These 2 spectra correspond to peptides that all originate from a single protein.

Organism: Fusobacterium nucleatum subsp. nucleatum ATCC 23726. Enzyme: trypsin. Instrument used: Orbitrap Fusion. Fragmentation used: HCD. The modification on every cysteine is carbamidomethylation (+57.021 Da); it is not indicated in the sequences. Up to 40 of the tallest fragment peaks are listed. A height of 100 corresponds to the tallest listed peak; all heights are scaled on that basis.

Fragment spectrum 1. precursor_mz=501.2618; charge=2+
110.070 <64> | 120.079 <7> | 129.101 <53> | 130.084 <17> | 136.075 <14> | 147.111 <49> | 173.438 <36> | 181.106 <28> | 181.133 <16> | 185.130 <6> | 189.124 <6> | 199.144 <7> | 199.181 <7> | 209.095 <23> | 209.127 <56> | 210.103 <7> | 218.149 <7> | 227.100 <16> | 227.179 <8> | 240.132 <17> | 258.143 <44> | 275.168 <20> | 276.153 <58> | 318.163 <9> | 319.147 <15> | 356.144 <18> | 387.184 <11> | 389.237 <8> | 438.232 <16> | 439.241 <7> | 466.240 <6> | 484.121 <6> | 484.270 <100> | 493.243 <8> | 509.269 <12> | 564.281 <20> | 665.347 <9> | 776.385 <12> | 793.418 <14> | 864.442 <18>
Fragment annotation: 147.111 is y1 +K, 218.149 is y2 +A, 275.168 is y3 +G, 438.232 is y4 +Y, 509.269 is y5 +A, 665.347 is y7 +GV, 793.418 is y8 +Q, 864.442 is y9 +A, 493.243 is b5, 564.281 is b6 +A, 129.101 is y1-H2O, 130.084 is y1-NH3, 258.143 is y3-NH3, 776.385 is y8-NH3, 319.147 is b3-H2O, 181.106 is a2, 110.070 is imm(H), 136.075 is imm(Y)
Ranked matches:
  HAQGVAYGAK	confident

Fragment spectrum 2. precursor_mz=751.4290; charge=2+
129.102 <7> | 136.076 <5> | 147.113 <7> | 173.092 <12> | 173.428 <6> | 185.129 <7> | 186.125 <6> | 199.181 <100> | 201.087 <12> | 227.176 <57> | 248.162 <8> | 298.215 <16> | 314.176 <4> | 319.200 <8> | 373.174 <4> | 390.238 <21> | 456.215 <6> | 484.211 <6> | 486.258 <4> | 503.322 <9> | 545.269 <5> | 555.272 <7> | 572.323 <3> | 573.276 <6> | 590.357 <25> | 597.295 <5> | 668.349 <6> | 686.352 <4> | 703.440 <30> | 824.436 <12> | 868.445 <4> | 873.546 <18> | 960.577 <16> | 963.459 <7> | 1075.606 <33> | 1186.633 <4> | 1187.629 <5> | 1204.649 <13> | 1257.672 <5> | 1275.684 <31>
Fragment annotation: 147.113 is y1 +K, 248.162 is y2 +T, 319.200 is y3 +A, 390.238 is y4 +A, 503.322 is y5 +I, 590.357 is y6 +S, 703.440 is y7 +L, 873.546 is y9 +GI, 960.577 is y10 +S, 1075.606 is y11 +N[+0.9840], 1204.649 is y12 +E, 1275.684 is y13 +A, 227.176 is b2 +II, 298.215 is b3 +A, 129.102 is y1-H2O, 1186.633 is y12-H2O, 1187.629 is y12-NH3, 1257.672 is y13-H2O, 199.181 is a2, 173.092 is int. AT, 185.129 is int. IA, 201.087 is int. AE, 314.176 is int. IAE, 373.174 is int. N[+0.9840]SGI
Ranked matches:
  IIAEN[+0.9840]SGILSIAATK	confident

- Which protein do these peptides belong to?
  threonine ammonia-lyase (ilvA, D5RDB3).

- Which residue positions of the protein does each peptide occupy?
  HAQGVAYGAK (79-88), IIAENSGILSIAATK (272-286).

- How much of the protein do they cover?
  25 of its 404 residues (6%).